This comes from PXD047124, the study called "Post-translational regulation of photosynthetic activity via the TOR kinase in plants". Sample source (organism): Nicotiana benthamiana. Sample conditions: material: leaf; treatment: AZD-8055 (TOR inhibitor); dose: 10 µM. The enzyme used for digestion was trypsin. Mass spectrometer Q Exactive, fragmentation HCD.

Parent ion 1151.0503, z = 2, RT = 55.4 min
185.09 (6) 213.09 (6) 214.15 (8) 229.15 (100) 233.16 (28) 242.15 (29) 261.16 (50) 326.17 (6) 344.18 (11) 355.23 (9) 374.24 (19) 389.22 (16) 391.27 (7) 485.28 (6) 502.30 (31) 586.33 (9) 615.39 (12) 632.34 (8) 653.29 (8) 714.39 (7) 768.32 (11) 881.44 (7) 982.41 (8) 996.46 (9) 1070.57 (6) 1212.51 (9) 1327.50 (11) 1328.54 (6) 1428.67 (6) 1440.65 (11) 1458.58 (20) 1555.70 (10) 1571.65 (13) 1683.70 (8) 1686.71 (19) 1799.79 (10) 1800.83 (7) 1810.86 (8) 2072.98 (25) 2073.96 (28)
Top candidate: LFIQIMDTEDVDKFDFDPL
Posterior probability: 0.99
Mods: none
Molecular formula: C106H157N21O34S
Cleavages seen: 10 of 18
Neutral mass: 2300.086 Da
Fragment annotation: 229.15: y_2 +PL, 344.18: y_3 +D, 881.44: y_7, 996.46: y_8 +D, 1440.65: y_12, 1686.71: y_14 +MD, 1799.79: y_15 +I, 261.16: b_2 +LF, 374.24: b_3 +I, 502.30: b_4 +Q, 615.39: b_5 +I, 1810.86: b_15, 326.17: y_3-H2O, 485.28: b_4-NH3, 233.16: a_2, 185.09: internal DP-CO, 213.09: internal DP, 214.15: internal IQ-CO, 242.15: internal IQ, 355.23: internal IQI, 389.22: internal FIQ